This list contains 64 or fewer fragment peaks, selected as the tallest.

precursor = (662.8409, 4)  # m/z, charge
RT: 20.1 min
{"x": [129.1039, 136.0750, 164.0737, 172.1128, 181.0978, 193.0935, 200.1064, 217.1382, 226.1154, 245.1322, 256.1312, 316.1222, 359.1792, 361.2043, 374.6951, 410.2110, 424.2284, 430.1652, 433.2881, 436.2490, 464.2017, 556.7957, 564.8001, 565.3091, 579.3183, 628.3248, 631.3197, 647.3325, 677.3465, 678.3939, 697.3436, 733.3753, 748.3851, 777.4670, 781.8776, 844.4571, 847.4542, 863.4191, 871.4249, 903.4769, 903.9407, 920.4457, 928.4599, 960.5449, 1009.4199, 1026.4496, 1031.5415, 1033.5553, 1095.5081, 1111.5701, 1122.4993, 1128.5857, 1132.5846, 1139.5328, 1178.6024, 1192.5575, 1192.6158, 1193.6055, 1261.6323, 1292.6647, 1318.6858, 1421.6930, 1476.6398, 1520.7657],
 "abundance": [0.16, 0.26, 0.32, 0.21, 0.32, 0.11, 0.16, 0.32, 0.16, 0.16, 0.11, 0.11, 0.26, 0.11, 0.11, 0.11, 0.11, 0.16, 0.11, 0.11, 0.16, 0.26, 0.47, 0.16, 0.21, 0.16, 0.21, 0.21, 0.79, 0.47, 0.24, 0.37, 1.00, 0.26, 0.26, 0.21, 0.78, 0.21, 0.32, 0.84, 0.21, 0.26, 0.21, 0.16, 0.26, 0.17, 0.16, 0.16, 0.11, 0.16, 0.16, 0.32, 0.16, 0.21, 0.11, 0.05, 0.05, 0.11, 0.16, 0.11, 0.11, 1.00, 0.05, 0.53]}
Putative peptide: KPISAVDEHESVEVPQGLSEQLEK, 90%
PTMs: none | Elemental formula: C114H186N30O42 | Monoisotopic mass: 2647.3341 Da | Explained intensity: 26%
Ions assigned:
1421.6930,b(13)
903.4769,y(8)
1520.7657,b(14)
564.8001,y(10)++
733.3753,y(6)
1128.5857,y(10)
129.1039,y(1)-H2O
1031.5415,y(9)
1111.5701,y(10)-NH3
1178.6024,b(22)-NH3++
1292.6647,b(12)

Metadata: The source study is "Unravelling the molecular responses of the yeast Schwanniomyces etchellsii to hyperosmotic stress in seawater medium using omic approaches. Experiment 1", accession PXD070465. The protease used was trypsin. Acquired on TripleTOF 6600+.